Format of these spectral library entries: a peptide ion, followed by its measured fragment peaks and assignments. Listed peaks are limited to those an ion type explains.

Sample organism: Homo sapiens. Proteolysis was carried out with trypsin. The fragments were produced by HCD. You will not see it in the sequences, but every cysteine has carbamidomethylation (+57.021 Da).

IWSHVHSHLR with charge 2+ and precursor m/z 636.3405
110.071	34	H immonium
159.091	13	W immonium
175.118	38	y1
197.103	9	int SH-CO
209.139	8	int HV-CO
225.097	27	int SH
237.135	11	int HV
272.175	28	a2
288.203	10	y2
300.170	22	b2
324.166	13	int SHV
411.174	7	int WSH
425.261	11	y3
443.242	36	y7^2+
477.754	12	y8-H2O^2+
478.254	12	y8-H2O^2+ 13C
486.759	66	y8^2+
496.267	12	a4
506.254	7	b4-H2O
512.293	39	y4
524.262	13	b4
579.797	44	y9^2+
595.330	8	a5
623.326	16	b5
627.335	19	precursor-H2O^2+
627.835	20	precursor-H2O^2+ 13C
649.351	100	y5
748.418	46	y6
885.475	22	y7
972.510	55	y8
Match probability: 99%